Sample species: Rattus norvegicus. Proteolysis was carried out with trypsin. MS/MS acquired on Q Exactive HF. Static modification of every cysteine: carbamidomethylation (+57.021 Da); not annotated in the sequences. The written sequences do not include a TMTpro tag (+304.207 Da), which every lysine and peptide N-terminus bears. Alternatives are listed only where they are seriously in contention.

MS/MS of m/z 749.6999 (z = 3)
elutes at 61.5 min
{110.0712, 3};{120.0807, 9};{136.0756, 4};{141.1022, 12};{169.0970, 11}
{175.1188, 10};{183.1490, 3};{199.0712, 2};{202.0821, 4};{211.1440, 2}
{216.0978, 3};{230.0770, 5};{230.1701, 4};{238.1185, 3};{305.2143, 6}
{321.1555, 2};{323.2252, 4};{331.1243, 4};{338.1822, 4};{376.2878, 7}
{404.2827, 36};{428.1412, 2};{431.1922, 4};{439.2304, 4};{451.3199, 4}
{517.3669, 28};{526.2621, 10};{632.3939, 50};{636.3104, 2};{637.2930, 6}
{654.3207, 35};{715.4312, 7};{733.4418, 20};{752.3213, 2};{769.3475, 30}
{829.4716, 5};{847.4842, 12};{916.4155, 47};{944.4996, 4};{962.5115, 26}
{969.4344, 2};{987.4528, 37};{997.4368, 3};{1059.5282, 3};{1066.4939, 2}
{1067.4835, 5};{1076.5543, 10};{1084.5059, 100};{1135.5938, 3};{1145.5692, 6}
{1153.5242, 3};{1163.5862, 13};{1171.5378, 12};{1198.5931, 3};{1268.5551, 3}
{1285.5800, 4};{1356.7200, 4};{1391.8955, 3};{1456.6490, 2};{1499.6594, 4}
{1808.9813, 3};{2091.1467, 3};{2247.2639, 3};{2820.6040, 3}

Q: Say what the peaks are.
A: y9 1084.51 | b3 632.39 | y7 916.42 | y8 987.45 | b1 404.28 | y5 654.32 | y6 769.35 | b2 517.37 | b6 962.51 | b4 733.44 | b8 1163.59 | y10 1171.54 | b5 847.48 | int. PA-CO 141.10 | int. PA 169.10 | b7 1076.55 | y1 175.12 | y4 526.26 | imm. F 120.08 | a1 376.29 | b4-H2O 715.43 | y5-NH3 637.29 | b8-H2O 1145.57 | intact tag 305.21 | b5-H2O 829.47 | y9-NH3 1067.48 | int. ND 230.08 | int. NS 202.08 | y11 1285.58 | int. PAFD 431.19 | imm. Y 136.08 | y2 338.18 | y3 439.23 | int. DTN 331.12 | b6-H2O 944.50 | a8 1135.59 | y11-NH3 1268.56 | b7-NH3 1059.53 | int. TN 216.10 | y10-H2O 1153.52 | y9-H2O 1066.49 | y5-H2O 636.31 | y2-NH3 321.16 | y6-NH3 752.32 | y8-H2O 969.43

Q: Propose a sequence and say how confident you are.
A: VLDTNDNSPAFDQSTYR (confidence 0.99)